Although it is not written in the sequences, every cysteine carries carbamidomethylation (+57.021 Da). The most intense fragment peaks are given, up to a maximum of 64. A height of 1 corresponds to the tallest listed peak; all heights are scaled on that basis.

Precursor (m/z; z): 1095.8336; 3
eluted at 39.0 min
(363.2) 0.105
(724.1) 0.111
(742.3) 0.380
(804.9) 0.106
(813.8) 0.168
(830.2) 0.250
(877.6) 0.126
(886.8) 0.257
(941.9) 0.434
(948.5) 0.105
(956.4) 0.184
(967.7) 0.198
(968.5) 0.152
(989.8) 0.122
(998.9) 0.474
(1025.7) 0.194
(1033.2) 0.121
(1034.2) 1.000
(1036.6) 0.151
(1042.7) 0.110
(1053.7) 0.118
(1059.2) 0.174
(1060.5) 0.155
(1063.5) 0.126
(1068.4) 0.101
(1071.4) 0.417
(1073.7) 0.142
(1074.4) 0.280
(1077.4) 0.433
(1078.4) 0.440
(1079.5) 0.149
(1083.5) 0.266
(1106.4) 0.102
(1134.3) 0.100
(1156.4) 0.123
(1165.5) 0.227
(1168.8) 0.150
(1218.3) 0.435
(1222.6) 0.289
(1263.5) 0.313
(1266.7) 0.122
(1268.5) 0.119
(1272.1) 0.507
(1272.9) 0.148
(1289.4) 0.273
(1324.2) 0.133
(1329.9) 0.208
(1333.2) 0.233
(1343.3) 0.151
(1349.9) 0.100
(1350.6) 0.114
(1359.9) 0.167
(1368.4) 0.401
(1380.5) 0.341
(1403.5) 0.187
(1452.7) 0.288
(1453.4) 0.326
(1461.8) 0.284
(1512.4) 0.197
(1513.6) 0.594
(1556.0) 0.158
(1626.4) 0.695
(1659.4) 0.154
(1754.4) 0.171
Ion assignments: b18^2+ 1034.2, b13 1513.6, b17^2+ 998.9, y10 1218.3, b16^2+ 941.9, y9 1071.4, y23^2+ 1368.4, y6 742.3, b24^2+ 1380.5, y25^2+ or b25-H2O^2+ 1453.4, b22-H2O^2+ 1263.5, y11 1289.4, y15^2+ 886.8, y14^2+ 830.2, y22^2+ 1333.2, b20^2+ 1165.5, b23^2+ 1329.9, b26^2+ 1512.4, y12 1403.5, y8 956.4, b14^2+ 813.8, b27^2+ 1556.0, y14 1659.4, y19^2+ 1168.8, y22-H2O^2+ 1324.2, y21^2+ 1268.5, b12 1350.6, y6-H2O 724.1, b14-H2O^2+ 804.9, y3 363.2, b10 1106.4
Interpretation: MTM[Oxidation]AVAESLREDYLQQNAFDDVDTYTSR [moderate, 65%]; else M[Oxidation]TMAVAESLREDYLQQNAFDDVDTYTSR [very low, 30%]
From protein: V-type ATP synthase alpha chain (atpA, A0A2T5IRF4)
Location: 488-515
Protein's organism: Trichococcus patagoniensis
Measured neutral mass: 3284.479 Da

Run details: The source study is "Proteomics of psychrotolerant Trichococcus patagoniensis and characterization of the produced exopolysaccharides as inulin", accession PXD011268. This sample is of Trichococcus patagoniensis origin. Experimental condition: strain: DSM 18806T; material: cells; treatment: growth at 0 °C; extract: French press lysate, in-gel tryptic digest; fraction: gel slice b. Digestion enzyme: trypsin. Peptides were fragmented with CID and the spectra were recorded on LTQ Orbitrap. Fragment masses are of low resolution, good to about 0.5 m/z.